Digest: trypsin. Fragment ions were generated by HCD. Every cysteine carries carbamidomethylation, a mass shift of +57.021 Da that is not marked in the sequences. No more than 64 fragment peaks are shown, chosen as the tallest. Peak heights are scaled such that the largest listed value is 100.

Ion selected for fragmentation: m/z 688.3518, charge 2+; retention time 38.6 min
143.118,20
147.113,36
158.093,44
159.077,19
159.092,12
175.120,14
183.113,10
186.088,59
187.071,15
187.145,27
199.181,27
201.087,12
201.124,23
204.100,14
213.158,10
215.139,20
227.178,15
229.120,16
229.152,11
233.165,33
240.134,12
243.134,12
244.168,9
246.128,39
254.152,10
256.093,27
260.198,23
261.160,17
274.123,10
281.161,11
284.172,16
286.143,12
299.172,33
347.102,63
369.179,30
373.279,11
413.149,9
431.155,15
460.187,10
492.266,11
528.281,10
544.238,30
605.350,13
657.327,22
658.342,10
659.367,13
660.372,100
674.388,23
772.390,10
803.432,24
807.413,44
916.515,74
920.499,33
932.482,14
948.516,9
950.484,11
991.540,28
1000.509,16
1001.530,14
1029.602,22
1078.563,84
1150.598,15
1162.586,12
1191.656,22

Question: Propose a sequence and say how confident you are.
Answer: DACIIEWDIIK
Confidence: 99%

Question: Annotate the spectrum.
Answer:
* 147.113 = y1
* 159.077 = a2
* 159.092 = W immonium
* 187.071 = b2
* 260.198 = y2
* 347.102 = b3
* 373.279 = y3
* 413.149 = internal EWD-H2O
* 431.155 = internal EWD
* 460.187 = b4
* 528.281 = internal WDII
* 544.238 = internal IEWD
* 674.388 = y5
* 803.432 = y6
* 916.515 = y7
* 1029.602 = y8